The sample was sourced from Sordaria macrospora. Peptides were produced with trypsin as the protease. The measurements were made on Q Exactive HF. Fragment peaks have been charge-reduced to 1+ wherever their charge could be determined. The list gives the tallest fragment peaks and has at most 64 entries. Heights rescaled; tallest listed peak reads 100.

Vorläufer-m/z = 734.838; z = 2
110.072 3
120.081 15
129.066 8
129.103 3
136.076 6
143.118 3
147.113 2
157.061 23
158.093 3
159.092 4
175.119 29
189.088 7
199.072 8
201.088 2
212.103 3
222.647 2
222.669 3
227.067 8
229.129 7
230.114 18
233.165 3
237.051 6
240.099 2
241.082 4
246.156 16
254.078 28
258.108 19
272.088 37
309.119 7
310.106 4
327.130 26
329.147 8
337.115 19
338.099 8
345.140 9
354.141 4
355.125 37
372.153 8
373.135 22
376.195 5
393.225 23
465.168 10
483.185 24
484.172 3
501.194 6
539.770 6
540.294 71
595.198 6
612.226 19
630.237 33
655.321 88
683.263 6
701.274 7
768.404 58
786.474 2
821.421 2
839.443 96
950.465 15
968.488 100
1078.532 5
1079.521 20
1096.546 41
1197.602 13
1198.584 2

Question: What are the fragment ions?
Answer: 968.488 is y(8)+, 839.443 is y(7)+, 655.321 is y(5)+, 540.294 is y(4)+, 768.404 is y(6)+, 1096.546 is y(9)+, 355.125 is b(3)-H2O+, 272.088 is b(2)+, 630.237 is b(5)+, 175.119 is y(1)+, 254.078 is b(2)-H2O+, 483.185 is b(4)-H2O+, 393.225 is y(3)+, 157.061 is b(1)+, 373.135 is b(3)+, 1079.521 is y(9)-NH3+, 258.108 is internal QE, 612.226 is b(5)-H2O+, 230.114 is internal TQ, 246.156 is y(2)+, 120.081 is imm(F), 950.465 is y(8)-H2O+, 1197.602 is y(10)+, 345.140 is a(3)+, 129.066 is a(1)+, 329.147 is internal QEA, 701.274 is b(6)+, 229.129 is y(2)-NH3+, 501.194 is b(4)+, 683.263 is b(6)-H2O+, 539.770 is y(9)-H2O++, 376.195 is y(3)-NH3+, 1078.532 is y(9)-H2O+, 212.103 is internal TQ-H2O, 158.093 is y(1)-NH3+, 484.172 is b(4)-NH3+, 240.099 is internal QE-H2O, 201.088 is internal EA

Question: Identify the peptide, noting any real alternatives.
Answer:
1. [Formyl]-QDTQEAIDFFAR (0.90)

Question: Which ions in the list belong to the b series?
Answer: b1, b2, b3, b4, b5 and b6.

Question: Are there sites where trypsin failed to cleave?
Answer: Missed sites: 0.